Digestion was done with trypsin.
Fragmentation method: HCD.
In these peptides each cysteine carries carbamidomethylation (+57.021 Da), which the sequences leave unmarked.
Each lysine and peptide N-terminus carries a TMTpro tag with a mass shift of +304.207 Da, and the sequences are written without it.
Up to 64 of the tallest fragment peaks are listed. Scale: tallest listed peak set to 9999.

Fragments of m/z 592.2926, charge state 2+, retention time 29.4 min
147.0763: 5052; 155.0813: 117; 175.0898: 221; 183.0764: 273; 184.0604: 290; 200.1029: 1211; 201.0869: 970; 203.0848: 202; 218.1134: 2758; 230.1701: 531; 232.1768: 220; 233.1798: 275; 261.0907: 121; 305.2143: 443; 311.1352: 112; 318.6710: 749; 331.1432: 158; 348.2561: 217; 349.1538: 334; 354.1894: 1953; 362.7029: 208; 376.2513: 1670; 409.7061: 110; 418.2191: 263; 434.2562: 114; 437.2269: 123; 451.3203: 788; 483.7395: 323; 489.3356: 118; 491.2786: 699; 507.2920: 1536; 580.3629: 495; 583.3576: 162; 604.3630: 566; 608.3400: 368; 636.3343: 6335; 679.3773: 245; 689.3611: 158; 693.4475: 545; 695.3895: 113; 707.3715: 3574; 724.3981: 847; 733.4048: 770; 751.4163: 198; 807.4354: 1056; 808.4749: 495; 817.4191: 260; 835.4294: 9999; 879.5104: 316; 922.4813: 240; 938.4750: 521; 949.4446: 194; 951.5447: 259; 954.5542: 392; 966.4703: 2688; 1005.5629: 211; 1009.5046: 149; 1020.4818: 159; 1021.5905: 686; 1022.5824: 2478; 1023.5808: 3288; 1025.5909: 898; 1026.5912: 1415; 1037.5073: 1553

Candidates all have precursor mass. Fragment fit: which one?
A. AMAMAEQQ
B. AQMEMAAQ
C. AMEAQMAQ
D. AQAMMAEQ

Option C: AMEAQMAQ. Matched b and y ion counts: 4 for A, 5 for B, 10 for C and 3 for D.

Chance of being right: 99%
Peak annotations: 147.0763 y1; 175.0898 int. MA-CO; 200.1029 y2-H2O; 201.0869 y2-NH3; 203.0848 int. MA; 218.1134 y2; 261.0907 int. ME; 305.2143 cleaved tag; 331.1432 y3-H2O; 348.2561 a1; 349.1538 y3; 376.2513 b1; 507.2920 b2; 608.3400 a3; 636.3343 b3; 679.3773 a4; 689.3611 b4-H2O; 707.3715 b4; 807.4354 a5; 817.4191 b5-H2O; 835.4294 b5; 938.4750 a6; 949.4446 b6-NH3; 966.4703 b6; 1020.4818 b7-NH3; 1037.5073 b7